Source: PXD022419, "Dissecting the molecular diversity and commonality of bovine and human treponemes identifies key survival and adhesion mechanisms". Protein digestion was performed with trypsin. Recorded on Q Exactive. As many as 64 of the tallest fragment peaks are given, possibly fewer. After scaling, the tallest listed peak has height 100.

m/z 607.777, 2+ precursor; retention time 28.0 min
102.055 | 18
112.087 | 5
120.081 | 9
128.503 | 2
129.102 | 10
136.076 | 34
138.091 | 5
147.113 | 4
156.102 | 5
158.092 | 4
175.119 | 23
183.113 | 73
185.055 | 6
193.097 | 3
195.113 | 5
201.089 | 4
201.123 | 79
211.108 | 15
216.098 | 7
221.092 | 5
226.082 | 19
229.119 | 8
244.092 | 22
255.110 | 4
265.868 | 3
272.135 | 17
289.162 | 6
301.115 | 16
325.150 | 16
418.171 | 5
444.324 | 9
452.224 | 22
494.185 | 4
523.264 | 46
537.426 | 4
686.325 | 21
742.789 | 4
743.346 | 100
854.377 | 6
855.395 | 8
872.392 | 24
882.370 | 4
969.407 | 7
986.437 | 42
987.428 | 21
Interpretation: EVNEGYAYNR (0.99)
PTMs: none; Formula: C52H75N15O19; Explained intensity: 75%; Bonds covered: 8 of 9; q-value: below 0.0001; Source protein: M18 family aminopeptidase (apeB, A0A0B7GVI8); Protein positions: 160-169; Stretches of unproven order: E1-V2
Annotation:
102.055 | 18 [a(1)]
112.087 | 5 [Imm-R-NH3]
120.081 | 9 [?]
128.503 | 2 [?]
129.102 | 10 [?]
136.076 | 34 [Imm-Y]
138.091 | 5 [?]
147.113 | 4 [?]
156.102 | 5 [?]
158.092 | 4 [y(1)-NH3]
175.119 | 23 [y(1)]
183.113 | 73 [?]
185.055 | 6 [?]
193.097 | 3 [GY-CO internal]
195.113 | 5 [?]
201.089 | 4 [?]
201.123 | 79 [a(2)]
211.108 | 15 [b(2)-H2O]
216.098 | 7 [NE-CO internal]
221.092 | 5 [GY internal]
226.082 | 19 [NE-H2O internal]
229.119 | 8 [b(2)]
244.092 | 22 [NE internal]
255.110 | 4 [?]
265.868 | 3 [?]
272.135 | 17 [y(2)-NH3]
289.162 | 6 [y(2)]
301.115 | 16 [NEG internal]
325.150 | 16 [b(3)-H2O]
418.171 | 5 [?]
444.324 | 9 [?]
452.224 | 22 [y(3)]
494.185 | 4 [?]
523.264 | 46 [y(4)]
537.426 | 4 [?]
686.325 | 21 [y(5)]
742.789 | 4 [?]
743.346 | 100 [y(6)]
854.377 | 6 [y(7)-H2O]
855.395 | 8 [?]
872.392 | 24 [y(7)]
882.370 | 4 [?]
969.407 | 7 [y(8)-NH3]
986.437 | 42 [y(8)]
987.428 | 21 [?]